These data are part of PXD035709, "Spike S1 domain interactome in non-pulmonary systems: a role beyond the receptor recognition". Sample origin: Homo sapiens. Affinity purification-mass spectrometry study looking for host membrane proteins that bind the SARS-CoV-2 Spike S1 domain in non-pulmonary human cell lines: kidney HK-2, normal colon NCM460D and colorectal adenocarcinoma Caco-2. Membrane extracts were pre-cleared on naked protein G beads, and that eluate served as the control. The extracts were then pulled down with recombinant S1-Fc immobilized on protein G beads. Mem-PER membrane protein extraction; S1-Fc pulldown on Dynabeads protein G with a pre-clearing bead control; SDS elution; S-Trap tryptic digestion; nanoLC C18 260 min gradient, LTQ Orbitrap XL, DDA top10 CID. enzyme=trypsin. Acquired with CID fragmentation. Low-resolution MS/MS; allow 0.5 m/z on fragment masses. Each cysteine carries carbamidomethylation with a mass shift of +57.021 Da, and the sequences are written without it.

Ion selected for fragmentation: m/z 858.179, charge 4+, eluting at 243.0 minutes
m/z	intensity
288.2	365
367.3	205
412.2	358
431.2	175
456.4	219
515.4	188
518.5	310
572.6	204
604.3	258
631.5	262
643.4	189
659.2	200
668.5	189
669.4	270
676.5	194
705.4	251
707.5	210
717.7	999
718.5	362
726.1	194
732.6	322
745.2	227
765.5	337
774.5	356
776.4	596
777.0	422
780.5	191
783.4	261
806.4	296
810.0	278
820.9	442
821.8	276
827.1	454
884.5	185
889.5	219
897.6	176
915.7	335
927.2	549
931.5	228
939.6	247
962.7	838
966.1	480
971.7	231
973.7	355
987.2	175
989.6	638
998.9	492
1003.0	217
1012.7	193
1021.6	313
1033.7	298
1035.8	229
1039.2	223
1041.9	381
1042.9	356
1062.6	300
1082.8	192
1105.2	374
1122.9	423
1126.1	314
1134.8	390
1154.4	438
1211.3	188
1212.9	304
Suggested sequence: YWSQQIEESTTVVTTQSAEVGAAETTLTELR with an M+1 precursor (likely); alternatively YWSQQIEESTTVVTTQ[+0.9840]SAEVGAAETTLTELR (long shot)
Deamidation and a 13C precursor both add about 1 Da.
Source protein: Keratin, type I cytoskeletal 18 (KRT18, P05783); Location: 270-300; Taxon: Homo sapiens
Ions assigned for the first candidate:
mz,ion
288.2,y2
518.5,y4
631.5,y5
732.6,y6
774.5,y15(2+)
806.4,b6
939.6,y18(2+)
962.7,y8
1033.7,y9
1134.8,b20(2+)
1154.4,b21-H2O(2+)